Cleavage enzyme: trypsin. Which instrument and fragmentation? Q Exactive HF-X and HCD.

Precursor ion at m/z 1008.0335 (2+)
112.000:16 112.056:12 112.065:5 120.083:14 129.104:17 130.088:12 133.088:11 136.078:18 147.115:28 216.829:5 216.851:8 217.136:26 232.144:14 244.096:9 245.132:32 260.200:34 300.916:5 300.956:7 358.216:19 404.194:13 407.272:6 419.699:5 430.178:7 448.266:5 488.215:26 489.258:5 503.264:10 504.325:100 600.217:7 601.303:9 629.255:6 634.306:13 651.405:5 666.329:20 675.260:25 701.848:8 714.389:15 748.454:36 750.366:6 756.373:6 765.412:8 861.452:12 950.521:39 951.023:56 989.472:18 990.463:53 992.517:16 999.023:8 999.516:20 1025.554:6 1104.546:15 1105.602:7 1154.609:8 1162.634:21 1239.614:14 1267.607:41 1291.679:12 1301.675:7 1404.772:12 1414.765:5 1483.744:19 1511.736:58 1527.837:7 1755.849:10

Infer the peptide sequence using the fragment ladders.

A neutral mass of 2014.052 Da follows from the precursor at m/z 1008.0335 with charge 2+.

From a start of water plus a proton (19.018), the y ions read from the C-terminal end:
y1 147.115: +128.097 = K
y2 260.200: +113.085 = L/I
y3 407.272: +147.072 = F
y4 504.325: +97.053 = P
y5 651.405: +147.080 = F
y6 748.454: +97.049 = P
y8 1025.554: +277.100 = a gap (could be N + Y, in either order)
y9 1154.609: +129.055 = E
y10 1301.675: +147.066 = F
y11 1414.765: +113.090 = L/I
y12 1527.837: +113.072 = L/I
MH+ minus the last y ion: 487.22 = an open gap

The b-ion series, read from the N-terminus, with a start of 1.007 (one proton):
b ion 488.215: +487.208 = an open gap
b ion 601.303: +113.088 = L/I
b ion 714.389: +113.086 = L/I
b ion 861.452: +147.063 = F
b ion 1104.546: +243.094 = a gap (could be D + Q, or E + N, or G + W, in either order)
b ion 1267.607: +163.061 = Y
b ion 1511.736: +244.129 = a gap (could be F + P, or L/I + M, in either order)
b ion 1755.849: +244.113 = a gap (could be F + P, or L/I + M, in either order)
Remaining mass between the last b ion and MH+ - H2O: 241.20 = an open gap

b 1104.546 plus y 1025.554 differs from the neutral mass plus two protons by 114.03 = N

So far the sequence reads (487.208 Da)LLFENYPFPFLK, with masses in place of the unread parts. L stands for leucine or isoleucine, which have the same mass.

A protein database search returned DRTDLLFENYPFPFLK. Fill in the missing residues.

487.208 = DRTD (calculated 487.203)
The whole peptide comes to 2014.020 Da, against 2014.052 measured.

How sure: very high
Fragment matches:
120.08: immonium F
129.10: y1-H2O
130.09: y1-NH3
136.08: immonium Y
147.12: y1
217.14: int PF-CO
244.10: int EN
245.13: int PF
260.20: y2
358.22: int PFL
407.27: y3
488.22: b4
489.26: int PFPF
504.33: y4
601.30: b5
634.31: b10++
651.41: y5
714.39: b6
748.45: y6
756.37: b12++
861.45: b7
950.52: y15++
951.02: y15++ isotope
999.02: prec-H2O++
999.52: prec-NH3++
1025.55: y8
1104.55: b9
1154.61: y9
1239.61: a10
1267.61: b10
1301.68: y10
1414.77: y11
1483.74: a12
1511.74: b12
1527.84: y12
1755.85: b14